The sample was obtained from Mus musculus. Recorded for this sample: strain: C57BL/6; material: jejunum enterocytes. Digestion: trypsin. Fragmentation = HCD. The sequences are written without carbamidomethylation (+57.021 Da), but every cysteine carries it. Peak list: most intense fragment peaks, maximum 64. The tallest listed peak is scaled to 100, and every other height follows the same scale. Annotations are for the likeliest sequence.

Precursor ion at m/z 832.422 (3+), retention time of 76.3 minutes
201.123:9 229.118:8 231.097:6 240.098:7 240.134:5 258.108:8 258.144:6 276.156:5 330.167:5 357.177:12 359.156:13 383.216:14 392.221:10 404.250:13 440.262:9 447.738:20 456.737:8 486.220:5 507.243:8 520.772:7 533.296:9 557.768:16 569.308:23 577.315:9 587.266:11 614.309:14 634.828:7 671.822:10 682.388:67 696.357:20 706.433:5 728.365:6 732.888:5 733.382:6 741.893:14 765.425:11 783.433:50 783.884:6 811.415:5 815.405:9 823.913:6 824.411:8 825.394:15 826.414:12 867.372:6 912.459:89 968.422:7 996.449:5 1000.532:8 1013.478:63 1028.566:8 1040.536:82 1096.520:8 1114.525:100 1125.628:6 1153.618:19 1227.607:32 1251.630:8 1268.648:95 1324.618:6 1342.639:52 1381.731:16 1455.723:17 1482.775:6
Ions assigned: LD-28 internal at 201.12 | LD internal at 229.12 | TE internal at 231.10 | QE-18 internal at 240.10 | QE internal at 258.11 | y2-18 at 258.14 | y2 at 276.16 | DIT internal at 330.17 | QLD internal at 357.18 | TEQ internal at 359.16 | b6-18^2 at 383.22 | b6^2 at 392.22 | y3 at 404.25 | b3 at 440.26 | b7-18^2 at 447.74 | EQLD internal at 486.22 | y8^2 at 507.24 | b8^2 at 520.77 | y4 at 533.30 | y9^2 at 557.77 | b4 at 569.31 | b9^2 at 577.32 | y10^2 at 614.31 | b10^2 at 634.83 | y11^2 at 671.82 | b5 at 682.39 | y5 at 696.36 | y12^2 at 728.37 | b12-18^2 at 732.89 | b12-17^2 at 733.38 | b12^2 at 741.89 | b6-18 at 765.43 | b6 at 783.43 | y13-17^2 at 783.88 | y6 at 825.39 | prec-18^3 at 826.41 | y8-17 at 996.45 | y8 at 1013.48 | b8 at 1040.54 | y9-18 at 1096.52 | y9 at 1114.53 | a9 at 1125.63 | b9 at 1153.62 | y10 at 1227.61 | b10-17 at 1251.63 | b10 at 1268.65 | y11-18 at 1324.62 | y11 at 1342.64 | b11 at 1381.73 | y12 at 1455.72 | b12 at 1482.78
Best match: (+42.01)-RIQEITEQLDITTSEYEKEK
Est. probability: 75%